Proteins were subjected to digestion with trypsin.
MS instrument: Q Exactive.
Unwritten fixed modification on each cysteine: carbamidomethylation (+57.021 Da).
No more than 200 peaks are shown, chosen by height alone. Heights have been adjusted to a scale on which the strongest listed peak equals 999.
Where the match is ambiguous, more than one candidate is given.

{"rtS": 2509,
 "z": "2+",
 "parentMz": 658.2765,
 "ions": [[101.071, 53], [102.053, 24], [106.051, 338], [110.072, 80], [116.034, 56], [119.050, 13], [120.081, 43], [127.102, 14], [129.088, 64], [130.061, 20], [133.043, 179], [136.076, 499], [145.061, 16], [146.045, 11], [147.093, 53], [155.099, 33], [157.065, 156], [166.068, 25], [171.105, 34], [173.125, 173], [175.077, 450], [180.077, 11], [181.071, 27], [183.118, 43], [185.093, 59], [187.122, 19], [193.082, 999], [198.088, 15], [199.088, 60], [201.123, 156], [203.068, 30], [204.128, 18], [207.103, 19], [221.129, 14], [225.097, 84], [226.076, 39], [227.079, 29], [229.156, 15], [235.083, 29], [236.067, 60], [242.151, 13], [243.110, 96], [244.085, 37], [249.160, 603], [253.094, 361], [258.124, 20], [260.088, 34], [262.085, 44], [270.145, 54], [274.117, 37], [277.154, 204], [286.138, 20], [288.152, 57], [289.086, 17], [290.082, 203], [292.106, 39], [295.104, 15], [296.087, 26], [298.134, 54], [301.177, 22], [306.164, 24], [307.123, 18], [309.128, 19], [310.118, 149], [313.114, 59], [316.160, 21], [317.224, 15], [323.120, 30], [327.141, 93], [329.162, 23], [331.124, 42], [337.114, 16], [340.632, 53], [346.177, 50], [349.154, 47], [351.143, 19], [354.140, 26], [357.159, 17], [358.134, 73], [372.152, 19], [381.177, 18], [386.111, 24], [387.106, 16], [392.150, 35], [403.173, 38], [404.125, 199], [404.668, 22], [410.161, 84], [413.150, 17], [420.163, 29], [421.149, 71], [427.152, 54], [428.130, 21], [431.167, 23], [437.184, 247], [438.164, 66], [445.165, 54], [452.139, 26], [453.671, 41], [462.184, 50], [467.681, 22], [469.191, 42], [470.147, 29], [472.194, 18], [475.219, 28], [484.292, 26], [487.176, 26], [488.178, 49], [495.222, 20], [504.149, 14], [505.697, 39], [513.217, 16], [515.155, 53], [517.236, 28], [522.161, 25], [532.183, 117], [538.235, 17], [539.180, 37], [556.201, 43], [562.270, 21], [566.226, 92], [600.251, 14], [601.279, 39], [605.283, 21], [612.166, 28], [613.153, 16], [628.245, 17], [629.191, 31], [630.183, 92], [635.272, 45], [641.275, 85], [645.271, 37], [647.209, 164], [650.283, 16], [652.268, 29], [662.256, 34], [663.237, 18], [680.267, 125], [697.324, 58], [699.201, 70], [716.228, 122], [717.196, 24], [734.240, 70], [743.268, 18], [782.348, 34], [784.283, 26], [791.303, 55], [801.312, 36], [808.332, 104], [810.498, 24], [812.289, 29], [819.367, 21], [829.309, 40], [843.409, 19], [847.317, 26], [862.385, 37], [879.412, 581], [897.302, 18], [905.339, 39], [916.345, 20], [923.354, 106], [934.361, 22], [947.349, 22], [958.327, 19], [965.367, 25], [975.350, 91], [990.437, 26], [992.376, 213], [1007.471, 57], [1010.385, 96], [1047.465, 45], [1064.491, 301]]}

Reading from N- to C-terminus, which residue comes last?
Serine, written S.

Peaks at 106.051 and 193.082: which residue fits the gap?
That is a gap of 87.031, so it matches serine (S) (residue mass 87.032).

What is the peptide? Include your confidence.
YICENQDSISS, probability 99%

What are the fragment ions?
y2 193.08, a2 249.16, imm. Y 136.08, y1 106.05, b3 437.18, b8-H2O 992.38, b2 277.15, int(CEN) 404.13, imm. C(cam) 133.04, b5 680.27, int(CENQ) 532.18, b7 923.35, b6 808.33, b8 1010.39, b4 566.23, int(NQD) 358.13, int(QDS-H2O) 313.11, y3-H2O 288.15, b6-NH3 791.30, int(NQDS) 445.17, imm. Q 101.07, int(QDS) 331.12, b7-H2O 905.34, b5-H2O 662.26, int(ENQ-H2O) 354.14, int(ENQD) 487.18, int(CEN-H2O) 386.11, y3 306.16, int(ENQ) 372.15, b5-NH3 663.24, a4 538.24

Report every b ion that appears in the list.
b2, b3, b4, b5, b6, b7 and b8.